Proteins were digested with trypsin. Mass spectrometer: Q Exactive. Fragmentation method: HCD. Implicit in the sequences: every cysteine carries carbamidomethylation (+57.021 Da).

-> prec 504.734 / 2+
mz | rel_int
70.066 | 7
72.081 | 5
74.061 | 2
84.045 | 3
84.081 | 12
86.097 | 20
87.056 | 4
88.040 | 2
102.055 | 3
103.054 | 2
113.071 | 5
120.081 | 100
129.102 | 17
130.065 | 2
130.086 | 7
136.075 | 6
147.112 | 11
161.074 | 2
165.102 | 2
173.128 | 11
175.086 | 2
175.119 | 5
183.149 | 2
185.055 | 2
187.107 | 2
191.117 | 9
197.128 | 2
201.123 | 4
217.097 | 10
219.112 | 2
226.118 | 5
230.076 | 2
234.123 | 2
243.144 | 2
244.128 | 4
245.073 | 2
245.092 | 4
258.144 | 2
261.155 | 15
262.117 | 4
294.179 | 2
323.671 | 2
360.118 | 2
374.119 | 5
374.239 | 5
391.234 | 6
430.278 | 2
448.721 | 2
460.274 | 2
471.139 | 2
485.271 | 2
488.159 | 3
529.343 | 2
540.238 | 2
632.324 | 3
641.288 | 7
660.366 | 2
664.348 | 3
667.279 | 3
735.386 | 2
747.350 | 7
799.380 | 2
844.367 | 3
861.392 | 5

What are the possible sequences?
FNDEEINK (99%)

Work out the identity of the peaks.
120.081 = immonium F, 86.097 = immonium L/I, 129.102 = y1-H2O, 261.155 = y2, 84.081 = immonium K-NH3, 147.112 = y1, 130.086 = y1-NH3, 747.350 = y6, 374.239 = y3, 374.119 = internal DEE, 861.392 = y7, 245.092 = b2-NH3, 262.117 = b2, 244.128 = y2-NH3, 87.056 = immonium N, 102.055 = immonium E, 632.324 = y5, 84.045 = immonium E-H2O, 488.159 = internal NDEE, 844.367 = y7-NH3, 230.076 = internal ND, 234.123 = a2, 360.118 = b3-NH3, 88.040 = immonium D, 243.144 = y2-H2O, 485.271 = y4-H2O

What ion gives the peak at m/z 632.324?
It is y5 at m/z 632.324: the last 5 residues (EEINK), charge 1+.